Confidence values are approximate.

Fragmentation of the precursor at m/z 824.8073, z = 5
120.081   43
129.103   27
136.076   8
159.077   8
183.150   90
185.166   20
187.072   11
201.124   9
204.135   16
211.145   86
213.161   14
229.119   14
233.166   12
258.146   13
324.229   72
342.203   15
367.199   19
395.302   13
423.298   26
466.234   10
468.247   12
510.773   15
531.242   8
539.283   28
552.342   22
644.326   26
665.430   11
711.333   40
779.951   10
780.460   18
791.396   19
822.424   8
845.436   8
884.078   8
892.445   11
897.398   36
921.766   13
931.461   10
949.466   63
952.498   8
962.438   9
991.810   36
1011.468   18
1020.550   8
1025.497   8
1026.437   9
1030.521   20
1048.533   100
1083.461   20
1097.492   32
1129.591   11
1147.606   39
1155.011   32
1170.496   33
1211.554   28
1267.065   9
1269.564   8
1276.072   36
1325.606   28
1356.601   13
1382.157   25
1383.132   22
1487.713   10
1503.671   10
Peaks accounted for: 120.081 -> Imm-F, 129.103 -> y1-H2O, 136.076 -> Imm-Y, 159.077 -> int(TG), 183.150 -> int(PI-CO), 185.166 -> int(LV-CO), 187.072 -> int(GE), 201.124 -> int(VE-CO), 204.135 -> y2, 211.145 -> int(PI), 213.161 -> int(LV), 229.119 -> int(VE), 258.146 -> int(TGV), 324.229 -> int(PIL), 342.203 -> int(LVE), 367.199 -> y3, 423.298 -> int(VPIL), 466.234 -> b9-H2O 2+, 468.247 -> y4, 531.242 -> b5, 539.283 -> y5, 552.342 -> int(PILVE), 644.326 -> b6, 665.430 -> int(PILVEL), 711.333 -> y7, 791.396 -> b7, 884.078 -> y26 3+, 892.445 -> b8, 897.398 -> y9, 921.766 -> y27 3+, 931.461 -> b9-H2O, 949.466 -> b9, 991.810 -> y29 3+, 1011.468 -> y20 2+, 1026.437 -> y10, 1030.521 -> b10-H2O, 1048.533 -> b10, 1083.461 -> y11, 1097.492 -> y22 2+, 1129.591 -> b11-H2O, 1147.606 -> b11, 1155.011 -> y23 2+, 1170.496 -> y12, 1211.554 -> y24 2+, 1267.065 -> y25-H2O 2+, 1269.564 -> y13, 1276.072 -> y25 2+, 1325.606 -> y26 2+, 1356.601 -> y14, 1382.157 -> y27 2+, 1503.671 -> y15
Plausible peptides:
- SKGEELFTGVVPILVELDGDVN(-17.03)GHKFSVSGEGEGDATYGK (more likely than not)
Neutral mass: 4119.000 Da

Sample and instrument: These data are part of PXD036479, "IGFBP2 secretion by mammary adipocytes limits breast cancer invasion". Biological source: Homo sapiens. Recorded for this sample: material: conditioned medium; extract: GFP-trap immunoprecipitation after DTBP cross-linking. The digest was prepared with trypsin. For these measurements the instrument was Q Exactive HF and fragmentation was done by HCD.